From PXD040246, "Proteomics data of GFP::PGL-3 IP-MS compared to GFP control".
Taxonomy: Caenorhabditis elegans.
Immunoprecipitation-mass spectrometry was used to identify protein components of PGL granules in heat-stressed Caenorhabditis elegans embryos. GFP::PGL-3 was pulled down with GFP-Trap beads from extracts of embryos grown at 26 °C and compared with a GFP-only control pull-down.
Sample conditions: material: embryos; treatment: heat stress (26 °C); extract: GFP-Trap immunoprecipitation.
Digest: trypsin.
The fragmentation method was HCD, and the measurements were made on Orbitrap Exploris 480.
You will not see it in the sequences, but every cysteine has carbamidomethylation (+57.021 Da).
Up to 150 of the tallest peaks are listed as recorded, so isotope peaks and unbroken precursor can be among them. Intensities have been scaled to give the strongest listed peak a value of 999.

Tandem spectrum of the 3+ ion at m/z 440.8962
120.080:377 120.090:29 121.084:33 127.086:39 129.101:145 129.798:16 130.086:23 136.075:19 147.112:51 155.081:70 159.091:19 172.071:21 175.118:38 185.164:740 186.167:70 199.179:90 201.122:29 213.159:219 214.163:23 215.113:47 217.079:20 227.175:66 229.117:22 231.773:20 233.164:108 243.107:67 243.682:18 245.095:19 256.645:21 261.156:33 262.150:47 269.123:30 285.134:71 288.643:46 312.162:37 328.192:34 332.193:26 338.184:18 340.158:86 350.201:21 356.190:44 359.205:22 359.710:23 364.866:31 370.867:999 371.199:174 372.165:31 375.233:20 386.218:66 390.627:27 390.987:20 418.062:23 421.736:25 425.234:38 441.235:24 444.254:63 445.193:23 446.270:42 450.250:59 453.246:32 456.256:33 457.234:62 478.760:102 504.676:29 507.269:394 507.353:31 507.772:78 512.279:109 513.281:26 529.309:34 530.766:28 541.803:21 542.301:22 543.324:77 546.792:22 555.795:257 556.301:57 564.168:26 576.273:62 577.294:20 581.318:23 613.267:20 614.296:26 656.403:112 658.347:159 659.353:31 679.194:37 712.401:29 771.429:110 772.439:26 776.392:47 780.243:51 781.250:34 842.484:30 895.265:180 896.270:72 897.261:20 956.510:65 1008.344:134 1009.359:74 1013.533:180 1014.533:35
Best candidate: FLFHSLPM[Oxidation]ANK
Est. probability: 90%
Elemental formula: C62H93N15O15S; Theoretical neutral mass: 1319.6696 Da; Mass error: -2.2 ppm; Explained intensity: 17%; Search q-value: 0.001; Source protein: Bromo domain-containing protein (swsn-9, Q17581); Observed mass: 1319.667 Da; Order not shown by the fragments: F1-L2, S5-L6
Fragment ions: 120.080 -> immonium F | 121.084 -> immonium F isotope | 129.101 -> y1-H2O | 130.086 -> y1-NH3 | 147.112 -> y1 | 233.164 -> a2 | 256.645 -> y5-CH4SO 2+ | 261.156 -> b2 | 288.643 -> y5 2+ | 332.193 -> y3 | 421.736 -> b7 2+ | 425.234 -> y8-CH4SO 2+ | 457.234 -> y8 2+ | 512.279 -> y5-CH4SO | 513.281 -> y5-CH4SO isotope | 530.766 -> b9 2+ | 576.273 -> y5 | 614.296 -> b5-H2O | 712.401 -> y7-CH4SO | 776.392 -> y7